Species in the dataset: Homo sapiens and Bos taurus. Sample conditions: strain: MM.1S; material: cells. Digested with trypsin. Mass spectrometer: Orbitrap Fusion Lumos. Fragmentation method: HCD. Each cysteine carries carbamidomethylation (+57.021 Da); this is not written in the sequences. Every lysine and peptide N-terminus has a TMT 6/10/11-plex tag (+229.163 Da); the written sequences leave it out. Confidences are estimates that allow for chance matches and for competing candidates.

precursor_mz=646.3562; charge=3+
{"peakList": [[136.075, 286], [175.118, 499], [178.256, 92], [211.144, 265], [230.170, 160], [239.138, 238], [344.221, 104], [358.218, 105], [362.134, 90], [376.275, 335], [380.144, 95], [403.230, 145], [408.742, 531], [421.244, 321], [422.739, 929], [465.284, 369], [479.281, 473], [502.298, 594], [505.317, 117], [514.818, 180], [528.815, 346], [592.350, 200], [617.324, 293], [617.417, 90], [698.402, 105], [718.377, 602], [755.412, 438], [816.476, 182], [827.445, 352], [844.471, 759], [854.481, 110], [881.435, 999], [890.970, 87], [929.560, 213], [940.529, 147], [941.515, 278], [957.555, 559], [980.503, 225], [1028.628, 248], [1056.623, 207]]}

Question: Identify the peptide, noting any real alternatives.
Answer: RELSELVYTDVLDR
Estimated confidence: very strong

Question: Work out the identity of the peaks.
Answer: 136.075: immonium Y | 175.118: y1 | 230.170: whole tag | 358.218: b4^2 | 362.134: YTD-H2O internal | 380.144: YTD internal | 403.230: y3 | 422.739: b5^2 | 479.281: b6^2 | 502.298: y4 | 528.815: b7^2 | 617.324: y5 | 698.402: b4-NH3 | 718.377: y6 | 816.476: a5 | 827.445: b5-NH3 | 844.471: b5 | 881.435: y7 | 929.560: a6 | 940.529: b6-NH3 | 957.555: b6 | 980.503: y8 | 1028.628: a7 | 1056.623: b7

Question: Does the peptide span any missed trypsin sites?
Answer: The peptide has 1, after R1.

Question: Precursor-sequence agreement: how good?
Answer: Calculated m/z: 646.3562; error: 0.0 ppm.